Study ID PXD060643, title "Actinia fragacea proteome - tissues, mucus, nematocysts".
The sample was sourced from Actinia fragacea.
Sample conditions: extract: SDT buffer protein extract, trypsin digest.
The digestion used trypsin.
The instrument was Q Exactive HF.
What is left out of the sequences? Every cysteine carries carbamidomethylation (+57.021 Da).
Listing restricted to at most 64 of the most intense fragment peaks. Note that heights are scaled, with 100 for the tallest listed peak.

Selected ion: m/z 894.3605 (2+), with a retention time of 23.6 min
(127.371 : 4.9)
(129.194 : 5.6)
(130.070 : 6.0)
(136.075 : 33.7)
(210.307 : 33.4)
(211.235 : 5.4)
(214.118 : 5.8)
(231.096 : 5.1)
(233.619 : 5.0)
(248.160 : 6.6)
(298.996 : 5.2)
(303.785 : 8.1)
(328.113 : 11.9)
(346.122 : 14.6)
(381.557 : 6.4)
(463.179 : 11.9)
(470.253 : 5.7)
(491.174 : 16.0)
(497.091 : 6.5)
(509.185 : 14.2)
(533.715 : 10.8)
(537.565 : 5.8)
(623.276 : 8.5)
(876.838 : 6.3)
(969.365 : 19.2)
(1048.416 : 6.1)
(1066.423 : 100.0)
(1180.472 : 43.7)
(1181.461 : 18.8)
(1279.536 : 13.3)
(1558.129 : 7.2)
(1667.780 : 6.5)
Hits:
1. ETDYVNPGCEGSCATK: 99%
Modifications: only the fixed ones; Calculated mass: 1786.7138 Da; Cleavages seen: 8 of 15; Precursor neutral mass: 1786.706 Da; Residues the ladder does not order: E1-T2, G8-E10, G11-A14, T15-K16
Interpreted peaks: 136.075: immonium Y, 214.118: VN internal, 231.096: b2, 248.160: y2, 328.113: b3-18, 346.122: b3, 491.174: b4-18, 509.185: b4, 533.715: y10^2, 623.276: y6, 969.365: y9, 1048.416: y10-18, 1066.423: y10, 1180.472: y11, 1279.536: y12